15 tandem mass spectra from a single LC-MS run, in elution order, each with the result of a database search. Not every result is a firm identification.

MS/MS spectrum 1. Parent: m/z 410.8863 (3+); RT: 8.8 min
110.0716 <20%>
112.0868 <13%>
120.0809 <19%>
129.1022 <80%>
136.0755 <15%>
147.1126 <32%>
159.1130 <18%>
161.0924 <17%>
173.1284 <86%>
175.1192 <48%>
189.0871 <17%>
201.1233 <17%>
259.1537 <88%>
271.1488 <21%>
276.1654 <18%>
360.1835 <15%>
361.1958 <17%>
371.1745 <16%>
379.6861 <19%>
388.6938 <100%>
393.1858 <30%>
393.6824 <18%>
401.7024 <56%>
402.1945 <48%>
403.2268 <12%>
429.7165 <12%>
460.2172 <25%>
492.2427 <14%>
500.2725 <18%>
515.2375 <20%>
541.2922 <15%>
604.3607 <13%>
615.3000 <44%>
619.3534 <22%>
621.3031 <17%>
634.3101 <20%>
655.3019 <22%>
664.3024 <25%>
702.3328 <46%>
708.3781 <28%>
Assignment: no confident match

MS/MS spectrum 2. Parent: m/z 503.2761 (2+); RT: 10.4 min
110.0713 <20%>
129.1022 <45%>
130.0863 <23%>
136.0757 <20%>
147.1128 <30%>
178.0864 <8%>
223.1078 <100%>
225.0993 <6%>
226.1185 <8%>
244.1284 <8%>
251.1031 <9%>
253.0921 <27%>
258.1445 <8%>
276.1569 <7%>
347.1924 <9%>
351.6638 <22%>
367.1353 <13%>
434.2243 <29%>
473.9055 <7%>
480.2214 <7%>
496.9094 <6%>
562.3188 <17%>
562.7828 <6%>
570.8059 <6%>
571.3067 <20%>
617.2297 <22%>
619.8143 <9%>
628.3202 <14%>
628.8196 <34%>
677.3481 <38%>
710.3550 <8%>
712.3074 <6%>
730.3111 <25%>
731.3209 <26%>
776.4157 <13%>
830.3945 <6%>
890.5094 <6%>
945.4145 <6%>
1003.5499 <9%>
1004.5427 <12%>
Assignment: KADKMGVEK 0.60 or none of these 0.40
Peaks accounted for: 147.1128 (y1), 276.1569 (y2), 129.1022 (y1-H2O), 130.0863 (y1-NH3), 258.1445 (y2-H2O)
Likely also present: SYDHNLVDKSAEK, 3+, precursor 502.58. Ions: 251.1031 (b2), 347.1924 (y3), 434.2243 (y4), 562.3188 (y5), 617.2297 (b5), 677.3481 (y6), 730.3111 (b6), 776.4157 (y7)

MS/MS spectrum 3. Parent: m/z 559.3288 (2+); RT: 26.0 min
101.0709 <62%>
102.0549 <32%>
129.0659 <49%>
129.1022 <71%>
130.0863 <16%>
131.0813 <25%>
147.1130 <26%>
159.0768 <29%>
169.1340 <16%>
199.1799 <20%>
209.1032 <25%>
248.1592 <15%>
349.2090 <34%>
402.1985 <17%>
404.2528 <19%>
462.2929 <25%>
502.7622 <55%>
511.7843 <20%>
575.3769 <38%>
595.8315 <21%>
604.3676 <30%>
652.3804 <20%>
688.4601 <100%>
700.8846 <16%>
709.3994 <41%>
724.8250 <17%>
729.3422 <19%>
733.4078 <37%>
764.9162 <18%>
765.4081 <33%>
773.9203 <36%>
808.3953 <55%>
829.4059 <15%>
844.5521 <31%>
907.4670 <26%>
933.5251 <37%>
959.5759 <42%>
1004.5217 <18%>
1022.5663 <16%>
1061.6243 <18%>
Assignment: unidentified

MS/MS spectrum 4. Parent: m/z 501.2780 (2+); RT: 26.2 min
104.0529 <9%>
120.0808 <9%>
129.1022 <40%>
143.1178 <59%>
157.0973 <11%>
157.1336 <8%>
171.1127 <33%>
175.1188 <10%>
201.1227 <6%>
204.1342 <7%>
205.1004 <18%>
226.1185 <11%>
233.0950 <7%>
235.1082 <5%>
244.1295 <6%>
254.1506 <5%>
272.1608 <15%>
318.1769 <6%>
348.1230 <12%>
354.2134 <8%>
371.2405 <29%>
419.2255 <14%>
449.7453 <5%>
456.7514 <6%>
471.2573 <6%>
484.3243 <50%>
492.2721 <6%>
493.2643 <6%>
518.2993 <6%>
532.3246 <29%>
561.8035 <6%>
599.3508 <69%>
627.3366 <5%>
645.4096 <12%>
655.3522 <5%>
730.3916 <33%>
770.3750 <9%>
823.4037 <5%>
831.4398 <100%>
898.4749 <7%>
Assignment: AVTMDIPVR 0.98
Peaks accounted for: 175.1188 (y1), 371.2405 (y3), 484.3243 (y4), 599.3508 (y5), 730.3916 (y6), 831.4398 (y7), 171.1127 (b2), 272.1608 (b3), 354.2134 (y3-NH3), 456.7514 (y8-H2O++), 254.1506 (b3-H2O), 143.1178 (a2), 492.2721 (precursor-H2O++), 201.1227 (VT internal), 205.1004 (TM-CO internal), 233.0950 (TM internal), 348.1230 (TMD internal), 104.0529 (immonium M)
Likely also present: IDKNFMNQIKDHVTNGK, 4+, precursor 501.26. Ions: 204.1342 (y2), 318.1769 (y3), 419.2255 (y4), 471.2573 (b4), 655.3522 (y6), 770.3750 (y7), 898.4749 (y8)

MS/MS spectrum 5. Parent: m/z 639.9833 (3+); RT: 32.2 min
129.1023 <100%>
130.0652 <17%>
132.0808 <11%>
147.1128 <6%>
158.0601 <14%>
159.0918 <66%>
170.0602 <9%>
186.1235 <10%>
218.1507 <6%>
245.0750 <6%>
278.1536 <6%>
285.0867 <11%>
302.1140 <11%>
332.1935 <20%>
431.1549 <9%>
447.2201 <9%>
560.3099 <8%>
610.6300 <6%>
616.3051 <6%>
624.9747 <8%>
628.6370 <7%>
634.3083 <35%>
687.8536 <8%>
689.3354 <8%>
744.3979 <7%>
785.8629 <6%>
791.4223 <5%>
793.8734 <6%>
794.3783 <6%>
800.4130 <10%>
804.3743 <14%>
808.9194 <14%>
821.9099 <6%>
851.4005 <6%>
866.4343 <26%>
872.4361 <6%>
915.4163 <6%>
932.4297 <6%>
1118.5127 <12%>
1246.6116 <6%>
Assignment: WDELKVWQDNTKGGIE 0.90
Peaks accounted for: 1246.6116 (y11), 687.8536 (y12++), 744.3979 (y13++), 808.9194 (y14++), 866.4343 (y15++), 302.1140 (b2), 431.1549 (b3), 800.4130 (y14-NH3++), 634.3083 (precursor-NH3+++), 159.0918 (immonium W)

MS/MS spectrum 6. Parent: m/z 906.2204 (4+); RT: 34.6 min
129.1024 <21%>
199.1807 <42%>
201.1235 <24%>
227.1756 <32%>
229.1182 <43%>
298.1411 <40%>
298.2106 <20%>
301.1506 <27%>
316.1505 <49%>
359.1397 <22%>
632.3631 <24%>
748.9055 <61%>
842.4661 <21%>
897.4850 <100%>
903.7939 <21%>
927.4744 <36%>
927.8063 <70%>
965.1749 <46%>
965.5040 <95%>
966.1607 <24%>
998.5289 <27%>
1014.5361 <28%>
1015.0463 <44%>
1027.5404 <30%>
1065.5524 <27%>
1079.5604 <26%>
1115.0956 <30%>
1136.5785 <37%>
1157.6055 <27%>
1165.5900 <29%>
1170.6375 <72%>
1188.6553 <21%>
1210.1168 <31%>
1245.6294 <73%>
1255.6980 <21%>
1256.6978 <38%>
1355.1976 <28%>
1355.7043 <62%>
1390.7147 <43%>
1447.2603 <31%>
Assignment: unknown

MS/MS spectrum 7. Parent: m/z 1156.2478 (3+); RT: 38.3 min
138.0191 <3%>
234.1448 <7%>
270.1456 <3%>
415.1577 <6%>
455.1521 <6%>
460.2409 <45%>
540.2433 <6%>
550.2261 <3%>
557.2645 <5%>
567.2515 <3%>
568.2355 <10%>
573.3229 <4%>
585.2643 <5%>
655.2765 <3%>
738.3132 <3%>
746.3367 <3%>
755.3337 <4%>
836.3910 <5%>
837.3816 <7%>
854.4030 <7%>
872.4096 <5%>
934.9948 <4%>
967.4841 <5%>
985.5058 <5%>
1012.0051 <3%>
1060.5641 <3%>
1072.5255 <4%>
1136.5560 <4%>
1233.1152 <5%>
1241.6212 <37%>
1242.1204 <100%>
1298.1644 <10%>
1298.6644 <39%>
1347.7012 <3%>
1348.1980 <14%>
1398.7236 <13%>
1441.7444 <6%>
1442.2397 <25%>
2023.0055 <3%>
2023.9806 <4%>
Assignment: none found

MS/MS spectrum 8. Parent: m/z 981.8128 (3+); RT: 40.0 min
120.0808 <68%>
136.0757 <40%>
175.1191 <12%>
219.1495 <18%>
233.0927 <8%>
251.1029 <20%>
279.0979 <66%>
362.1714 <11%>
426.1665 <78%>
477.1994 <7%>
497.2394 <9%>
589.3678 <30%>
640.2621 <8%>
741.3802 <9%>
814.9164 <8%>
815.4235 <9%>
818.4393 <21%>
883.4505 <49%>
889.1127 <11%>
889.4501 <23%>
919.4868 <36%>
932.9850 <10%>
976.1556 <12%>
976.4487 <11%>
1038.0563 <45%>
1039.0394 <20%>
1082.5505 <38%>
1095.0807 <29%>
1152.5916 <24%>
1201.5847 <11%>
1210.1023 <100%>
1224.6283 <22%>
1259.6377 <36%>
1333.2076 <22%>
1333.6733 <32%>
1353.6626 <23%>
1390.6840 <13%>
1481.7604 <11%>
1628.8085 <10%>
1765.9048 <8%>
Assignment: unassigned

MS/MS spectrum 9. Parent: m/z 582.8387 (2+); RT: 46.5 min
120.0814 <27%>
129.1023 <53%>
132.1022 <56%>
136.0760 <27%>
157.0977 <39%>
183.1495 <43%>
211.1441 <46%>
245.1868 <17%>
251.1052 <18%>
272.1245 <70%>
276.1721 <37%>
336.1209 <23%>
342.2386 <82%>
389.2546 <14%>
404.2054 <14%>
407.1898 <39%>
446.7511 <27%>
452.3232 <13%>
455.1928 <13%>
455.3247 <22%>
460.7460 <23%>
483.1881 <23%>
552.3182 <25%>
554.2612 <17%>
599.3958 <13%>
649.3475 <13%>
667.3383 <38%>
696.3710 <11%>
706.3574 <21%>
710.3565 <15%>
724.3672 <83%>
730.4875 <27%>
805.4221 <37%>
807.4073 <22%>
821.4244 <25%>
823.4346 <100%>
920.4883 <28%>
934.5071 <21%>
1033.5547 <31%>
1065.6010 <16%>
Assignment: none found

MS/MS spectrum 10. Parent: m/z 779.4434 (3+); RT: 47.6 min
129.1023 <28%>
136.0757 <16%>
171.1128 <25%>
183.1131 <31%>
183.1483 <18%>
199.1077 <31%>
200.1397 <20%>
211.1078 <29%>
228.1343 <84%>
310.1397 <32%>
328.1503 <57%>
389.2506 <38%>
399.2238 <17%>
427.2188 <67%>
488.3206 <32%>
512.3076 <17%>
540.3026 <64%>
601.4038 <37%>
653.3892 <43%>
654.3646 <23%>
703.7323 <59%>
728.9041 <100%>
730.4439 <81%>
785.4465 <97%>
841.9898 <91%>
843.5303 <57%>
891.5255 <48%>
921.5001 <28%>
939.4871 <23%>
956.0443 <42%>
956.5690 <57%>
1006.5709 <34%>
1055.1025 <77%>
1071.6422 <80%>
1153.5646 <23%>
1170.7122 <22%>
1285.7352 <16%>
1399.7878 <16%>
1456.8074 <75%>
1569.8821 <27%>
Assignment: no confident match

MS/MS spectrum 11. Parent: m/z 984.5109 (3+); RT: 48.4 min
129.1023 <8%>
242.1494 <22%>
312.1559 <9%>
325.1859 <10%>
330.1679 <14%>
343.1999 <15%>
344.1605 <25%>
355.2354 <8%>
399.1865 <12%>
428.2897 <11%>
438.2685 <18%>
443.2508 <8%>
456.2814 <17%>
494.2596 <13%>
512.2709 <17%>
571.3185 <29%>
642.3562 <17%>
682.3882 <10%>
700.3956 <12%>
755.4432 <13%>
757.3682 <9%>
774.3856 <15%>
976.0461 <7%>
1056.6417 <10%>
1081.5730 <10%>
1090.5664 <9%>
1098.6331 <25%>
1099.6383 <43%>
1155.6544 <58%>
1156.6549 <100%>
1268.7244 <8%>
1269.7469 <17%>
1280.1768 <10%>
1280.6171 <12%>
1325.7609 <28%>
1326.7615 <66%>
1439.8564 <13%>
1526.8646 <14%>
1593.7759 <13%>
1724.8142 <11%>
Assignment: unknown
Some peaks fit a peptide that may have been co-isolated: LSELSIGIGPFVIAPAVER, 2+, precursor 984.56. Ions: 330.1679 (b3), 443.2508 (b4), 571.3185 (y5), 642.3562 (y6), 755.4432 (y7), 1098.6331 (y10), 1155.6544 (y11), 1325.7609 (y13), 1326.7615 (b13)

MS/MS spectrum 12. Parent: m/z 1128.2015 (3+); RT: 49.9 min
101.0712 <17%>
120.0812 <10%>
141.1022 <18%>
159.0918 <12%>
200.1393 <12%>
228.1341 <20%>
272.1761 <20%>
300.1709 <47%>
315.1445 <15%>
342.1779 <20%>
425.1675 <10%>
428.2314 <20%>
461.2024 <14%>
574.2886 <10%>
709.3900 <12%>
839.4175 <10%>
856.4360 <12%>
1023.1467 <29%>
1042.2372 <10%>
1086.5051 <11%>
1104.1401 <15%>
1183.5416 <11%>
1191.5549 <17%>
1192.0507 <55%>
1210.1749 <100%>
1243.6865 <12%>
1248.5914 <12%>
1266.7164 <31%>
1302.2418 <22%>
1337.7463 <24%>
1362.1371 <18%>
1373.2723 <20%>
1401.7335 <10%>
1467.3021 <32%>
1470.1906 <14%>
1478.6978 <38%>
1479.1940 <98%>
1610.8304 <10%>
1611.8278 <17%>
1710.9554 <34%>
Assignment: IWQPTDFLPDSQSDNFFNEVEQIREEAK 0.60 or none of these 0.40
Peaks accounted for: 1191.5549 (y20++), 300.1709 (b2), 428.2314 (b3), 200.1393 (y2-H2O), 856.4360 (y7-NH3), 272.1761 (a2), 101.0712 (immonium Q), 120.0812 (immonium F), 159.0918 (immonium W)

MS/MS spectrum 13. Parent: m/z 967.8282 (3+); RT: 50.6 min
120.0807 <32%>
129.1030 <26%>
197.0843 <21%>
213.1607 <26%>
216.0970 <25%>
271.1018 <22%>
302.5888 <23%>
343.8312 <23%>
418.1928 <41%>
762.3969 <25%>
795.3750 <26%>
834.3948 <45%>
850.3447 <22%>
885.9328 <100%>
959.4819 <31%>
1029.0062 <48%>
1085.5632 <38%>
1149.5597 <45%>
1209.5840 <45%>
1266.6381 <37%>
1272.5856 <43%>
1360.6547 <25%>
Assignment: unknown

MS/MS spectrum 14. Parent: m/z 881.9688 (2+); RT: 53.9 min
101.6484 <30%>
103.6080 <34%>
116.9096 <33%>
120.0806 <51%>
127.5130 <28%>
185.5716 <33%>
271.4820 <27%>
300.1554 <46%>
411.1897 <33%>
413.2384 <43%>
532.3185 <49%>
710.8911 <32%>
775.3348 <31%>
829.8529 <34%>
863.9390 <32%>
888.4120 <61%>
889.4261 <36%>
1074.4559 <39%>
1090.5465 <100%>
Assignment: no confident match

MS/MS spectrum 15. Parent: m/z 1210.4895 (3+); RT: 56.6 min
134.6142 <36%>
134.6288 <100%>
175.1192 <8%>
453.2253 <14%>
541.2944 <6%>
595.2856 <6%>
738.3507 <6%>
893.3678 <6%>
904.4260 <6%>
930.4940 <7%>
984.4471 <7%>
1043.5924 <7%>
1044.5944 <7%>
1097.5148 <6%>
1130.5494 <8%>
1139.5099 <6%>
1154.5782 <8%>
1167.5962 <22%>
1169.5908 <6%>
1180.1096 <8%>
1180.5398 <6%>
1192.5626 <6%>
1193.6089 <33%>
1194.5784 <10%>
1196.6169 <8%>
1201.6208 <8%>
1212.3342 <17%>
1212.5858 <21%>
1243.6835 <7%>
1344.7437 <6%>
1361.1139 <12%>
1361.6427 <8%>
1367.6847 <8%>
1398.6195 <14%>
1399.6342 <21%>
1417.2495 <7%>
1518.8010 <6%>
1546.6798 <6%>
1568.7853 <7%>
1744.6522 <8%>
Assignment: no reliable match

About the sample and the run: Organisms in this study: Cellulophaga lytica and Pseudosulfitobacter pseudonitzschiae. Experimental condition: material: cells from agar colonies; medium: RMAR agar (1.2% agar). Peptides were produced with trypsin as the protease. MS/MS on Orbitrap Exploris 480, fragmentation by HCD.